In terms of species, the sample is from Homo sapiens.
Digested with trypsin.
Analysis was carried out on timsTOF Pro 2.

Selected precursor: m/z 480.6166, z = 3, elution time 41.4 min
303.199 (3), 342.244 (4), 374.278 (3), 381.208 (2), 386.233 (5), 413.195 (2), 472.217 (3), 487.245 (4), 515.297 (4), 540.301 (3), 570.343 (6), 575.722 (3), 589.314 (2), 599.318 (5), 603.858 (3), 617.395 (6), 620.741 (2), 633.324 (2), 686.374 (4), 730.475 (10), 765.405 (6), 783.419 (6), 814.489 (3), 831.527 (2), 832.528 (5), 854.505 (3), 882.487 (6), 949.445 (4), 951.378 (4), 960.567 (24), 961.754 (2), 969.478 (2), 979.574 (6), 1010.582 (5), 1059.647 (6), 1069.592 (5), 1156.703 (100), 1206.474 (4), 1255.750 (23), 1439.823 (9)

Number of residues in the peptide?
Its length is 13 residues.

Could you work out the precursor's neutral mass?
The neutral mass is 1438.828 Da, from (m/z − 1.00728) × 3.

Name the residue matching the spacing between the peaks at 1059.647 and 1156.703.
Spacing 97.056 -> proline (P), residue mass 97.053.

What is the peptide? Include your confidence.
1. SPVPVETLKDVKK, very strong

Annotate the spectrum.
y3 at 374.278; b4 at 381.208; y10^3 at 386.233; int(PVETL) at 540.301; y10-NH3^2 at 570.343; y5 at 617.395; y6 at 730.475; y7-NH3 at 814.489; y7 at 831.527; y8 at 960.567; y9 at 1059.647; y10 at 1156.703; y11 at 1255.750